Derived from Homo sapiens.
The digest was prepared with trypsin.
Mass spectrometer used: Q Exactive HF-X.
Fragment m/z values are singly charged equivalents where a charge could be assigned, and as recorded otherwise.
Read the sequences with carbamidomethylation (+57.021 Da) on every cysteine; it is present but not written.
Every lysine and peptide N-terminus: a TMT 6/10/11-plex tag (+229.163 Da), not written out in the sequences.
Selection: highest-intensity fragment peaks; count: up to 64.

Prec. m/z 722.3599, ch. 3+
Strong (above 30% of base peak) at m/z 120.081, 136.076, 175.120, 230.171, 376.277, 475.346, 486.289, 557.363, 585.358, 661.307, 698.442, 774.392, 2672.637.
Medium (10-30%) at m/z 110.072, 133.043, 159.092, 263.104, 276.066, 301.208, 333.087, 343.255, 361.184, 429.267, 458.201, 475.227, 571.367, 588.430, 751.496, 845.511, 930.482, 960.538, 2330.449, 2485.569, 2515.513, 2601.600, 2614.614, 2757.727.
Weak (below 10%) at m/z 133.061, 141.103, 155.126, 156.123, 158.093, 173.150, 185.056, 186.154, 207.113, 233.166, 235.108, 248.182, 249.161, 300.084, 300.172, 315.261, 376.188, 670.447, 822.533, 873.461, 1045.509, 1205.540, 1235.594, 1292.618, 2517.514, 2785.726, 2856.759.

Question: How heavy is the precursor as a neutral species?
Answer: It comes to 2164.058 Da, via (m/z − 1.00728) × 3.

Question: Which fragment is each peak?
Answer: 175.120 is y1 | 361.184 is y3 | 475.227 is y4 | 661.307 is y5 | 774.392 is y6 | 873.461 is y7 | 930.482 is y8 | 1045.509 is y9 | 1205.540 is y10 | 301.208 is b1 | 429.267 is b2 | 486.289 is b3 | 585.358 is b4 | 698.442 is b5 | 845.511 is b6 | 960.538 is b7 | 1235.594 is b9 | 1292.618 is b10 | 158.093 is y1-NH3 | 458.201 is y4-NH3 | 557.363 is a4 | 670.447 is a5 | 235.108 is internal FD-CO | 263.104 is internal FD | 276.066 is internal DC | 300.172 is internal LW | 333.087 is internal CDG | 376.188 is internal LFD | 120.081 is immonium F | 133.043 is immonium C(cam) | 159.092 is immonium W | 230.171 is cleaved tag

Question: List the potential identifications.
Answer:
#1 AQGVLFDCDGVLWNGER - very high, 99%

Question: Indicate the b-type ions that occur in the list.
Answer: b1, b2, b3, b4, b5, b6, b7, b9 and b10.

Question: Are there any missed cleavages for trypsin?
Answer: No missed cleavages.